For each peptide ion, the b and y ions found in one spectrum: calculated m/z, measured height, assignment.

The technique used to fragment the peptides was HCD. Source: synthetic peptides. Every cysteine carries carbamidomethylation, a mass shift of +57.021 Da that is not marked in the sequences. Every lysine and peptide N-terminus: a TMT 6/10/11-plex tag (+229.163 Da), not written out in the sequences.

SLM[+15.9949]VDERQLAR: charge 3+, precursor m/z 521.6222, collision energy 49
175.119 = 100 <y1>
246.156 = 30 <y2>
317.202 = 71 <b1>
322.204 = 24 <y5(2+)>
359.240 = 27 <y3>
386.725 = 92 <y6(2+)>
430.286 = 72 <b2>
444.238 = 2 <y7(2+)>
487.299 = 39 <y4>
493.773 = 3 <y8(2+)>
577.322 = 6 <b3>

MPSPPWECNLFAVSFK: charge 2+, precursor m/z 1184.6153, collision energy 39
361.211 = 100 <b1>
376.276 = 44 <y1>
458.263 = 12 <b2>
523.344 = 32 <y2>
545.295 = 54 <b3>
610.376 = 68 <y3>
709.445 = 27 <y4>
780.482 = 33 <y5>
863.945 = 5 <y12(2+)>
912.471 = 61 <y13(2+)>
925.480 = 6 <b6>
927.550 = 29 <y6>
1004.514 = 2 <y15(2+)>
1040.634 = 10 <y7>
1054.523 = 9 <b7>
1154.677 = 4 <y8>
1214.554 = 8 <b8>
1314.708 = 7 <y9>
1328.596 = 4 <b9>
1441.681 = 2 <b10>
1443.750 = 4 <y10>
1588.749 = 2 <b11>
1659.786 = 2 <b12>
1726.882 = 2 <y12>
1823.935 = 2 <y13>

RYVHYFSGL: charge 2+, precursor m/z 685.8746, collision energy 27
132.102 = 2 <y1>
189.123 = 3 <y2>
276.155 = 8 <y3>
386.271 = 6 <b1>
393.235 = 32 <b4(2+)>
423.224 = 7 <y4>
474.766 = 75 <b5(2+)>
548.300 = 100 <b6(2+)>
549.335 = 3 <b2>
586.287 = 9 <y5>
591.817 = 68 <b7(2+)>
620.327 = 49 <b8(2+)>
648.403 = 14 <b3>
723.346 = 12 <y6>
785.462 = 22 <b4>
948.525 = 7 <b5>
985.478 = 3 <y8>

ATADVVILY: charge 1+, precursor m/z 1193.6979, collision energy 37
301.207 = 7 <b1>
402.255 = 7 <b2>
473.292 = 5 <b3>
588.319 = 100 <b4>
687.387 = 46 <b5>
786.456 = 33 <b6>
899.540 = 7 <b7>